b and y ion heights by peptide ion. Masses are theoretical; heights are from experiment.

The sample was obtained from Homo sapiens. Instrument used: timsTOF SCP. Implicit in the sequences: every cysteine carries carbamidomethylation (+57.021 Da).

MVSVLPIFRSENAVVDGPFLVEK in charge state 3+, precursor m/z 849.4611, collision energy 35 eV
(276.155 7) [y(2)] | (318.148 57) [b(3)] | (375.224 65) [y(3)]
(417.217 46) [b(4)] | (530.301 64) [b(5)] | (722.884 80) [b(13)^2]
(732.429 52) [y(6)] | (772.419 67) [b(14)^2] | (789.451 41) [y(7)]
(904.477 16) [y(8)] | (1003.546 31) [y(9)] | (1009.041 69) [y(18)^2]
(1065.583 35) [y(19)^2] | (1115.118 68) [y(20)^2] | (1158.634 100) [y(21)^2]
(1208.168 63) [y(22)^2]

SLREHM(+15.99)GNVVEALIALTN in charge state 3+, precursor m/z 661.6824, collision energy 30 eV
(234.108 15) [y(2)] | (418.230 39) [y(4)] | (471.217 75) [b(8)^2]
(520.751 100) [b(9)^2] | (531.314 56) [y(5)] | (570.285 89) [b(10)^2]
(623.326 49) [b(5)] | (634.806 65) [b(11)^2] | (670.325 35) [b(12)^2]
(726.867 6) [b(13)^2] | (783.409 78) [b(14)^2] | (813.911 71) [y(15)^2]
(818.927 49) [b(15)^2] | (875.469 45) [b(16)^2]

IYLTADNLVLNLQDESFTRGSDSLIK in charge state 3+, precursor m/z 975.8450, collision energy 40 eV
(277.155 65) [b(2)] | (390.239 100) [b(3)] | (438.251 63) [y(8)^2]
(460.313 82) [y(4)] | (491.286 93) [b(4)] | (562.309 37) [y(10)^2]
(562.324 94) [b(5)] | (605.825 61) [y(11)^2] | (677.350 50) [b(6)]
(719.393 52) [y(7)] | (727.860 88) [y(13)^2] | (791.393 62) [b(7)]
(904.477 27) [b(8)] | (961.995 75) [y(17)^2] | (976.542 62) [y(9)]
(1003.546 96) [b(9)] | (1011.529 73) [y(18)^2] | (1068.071 46) [y(19)^2]
(1182.606 13) [y(21)^2] | (1218.124 77) [y(22)^2] | (1268.648 51) [y(23)^2]
(1325.190 29) [y(24)^2]

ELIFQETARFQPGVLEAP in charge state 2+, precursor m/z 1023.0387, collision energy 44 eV
(316.150 21) [y(3)] | (356.218 73) [b(3)] | (429.234 42) [y(4)]
(503.286 43) [b(4)] | (585.324 52) [y(6)] | (631.345 52) [b(5)]
(682.377 100) [y(7)] | (760.388 61) [b(6)] | (932.472 34) [b(8)]
(1088.573 42) [b(9)] | (1113.605 65) [y(10)] | (1184.642 16) [y(11)]
(1235.642 28) [b(10)] | (1363.700 31) [b(11)]

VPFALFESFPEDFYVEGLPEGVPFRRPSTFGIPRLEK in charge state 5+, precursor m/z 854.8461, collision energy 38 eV
(344.197 75) [b(3)] | (389.239 40) [y(3)] | (415.234 55) [b(4)]
(528.318 82) [b(5)] | (642.393 100) [y(5)] | (675.386 83) [b(6)]
(804.429 75) [b(7)] | (891.461 65) [b(8)] | (901.015 36) [y(15)^2]
(979.060 77) [y(17)^2] | (1038.530 70) [b(9)] | (1092.108 50) [y(19)^2]
(1379.652 21) [b(12)] | (1526.720 85) [b(13)]